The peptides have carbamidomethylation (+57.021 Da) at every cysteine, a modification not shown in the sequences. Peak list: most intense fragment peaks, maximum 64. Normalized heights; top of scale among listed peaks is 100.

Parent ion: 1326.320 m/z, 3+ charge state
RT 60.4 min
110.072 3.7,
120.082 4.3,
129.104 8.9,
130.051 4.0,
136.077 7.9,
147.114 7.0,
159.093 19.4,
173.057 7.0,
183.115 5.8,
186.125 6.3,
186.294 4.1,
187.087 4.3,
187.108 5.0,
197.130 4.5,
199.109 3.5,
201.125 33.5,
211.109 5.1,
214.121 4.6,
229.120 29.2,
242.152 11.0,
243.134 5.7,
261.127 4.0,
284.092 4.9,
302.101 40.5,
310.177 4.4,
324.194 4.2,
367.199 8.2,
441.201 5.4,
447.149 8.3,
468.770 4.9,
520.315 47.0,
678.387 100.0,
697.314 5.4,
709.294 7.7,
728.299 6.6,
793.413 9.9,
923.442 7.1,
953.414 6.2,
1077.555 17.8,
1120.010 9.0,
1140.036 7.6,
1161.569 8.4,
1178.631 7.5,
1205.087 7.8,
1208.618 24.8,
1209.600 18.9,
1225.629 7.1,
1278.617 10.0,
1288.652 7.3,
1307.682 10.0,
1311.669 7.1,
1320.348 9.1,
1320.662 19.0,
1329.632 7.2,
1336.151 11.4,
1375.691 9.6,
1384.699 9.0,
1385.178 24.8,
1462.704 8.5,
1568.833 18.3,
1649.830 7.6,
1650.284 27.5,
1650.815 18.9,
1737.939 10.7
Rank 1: EGDYYVLNGSKMWISSAEHAGLFLVMANVDPTIGYK selected as M+1
Estimated confidence: 50%
Not ruled out: EGDYYVLN(+0.98)GSKMWISSAEHAGLFLVMANVDPTIGYK (40%)
The extra dalton could be deamidation or an isotope peak.
Peaks accounted for for the leading candidate: imm H = 110.072 | imm F = 120.082 | y1-H2O = 129.104 | imm Y = 136.077 | y1 = 147.114 | imm W = 159.093 | int. GD = 173.057 | int. IS-H2O = 183.115 | int. NV-CO = 186.125 | int. PT = 199.109 | int. IS = 201.125 | int. NV = 214.121 | int. AGL = 242.152 | b3-H2O = 284.092 | b3 = 302.101 | y2 = 310.177 | y3 = 367.199 | b4-H2O = 447.149 | y6 = 678.387 | b6-H2O = 709.294 | y7 = 793.413 | y10 = 1077.555 | b20²⁺ = 1120.010 | b21-NH3²⁺ = 1140.036 | b22²⁺ = 1205.087 | y11 = 1208.618 | y33³⁺ = 1225.629 | b23²⁺ = 1278.617 | y12 = 1307.682 | y25²⁺ = 1375.691 | b25²⁺ = 1384.699 | y16 = 1737.939

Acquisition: organism=Homo sapiens. Cleaved with trypsin. Fragmentation = HCD.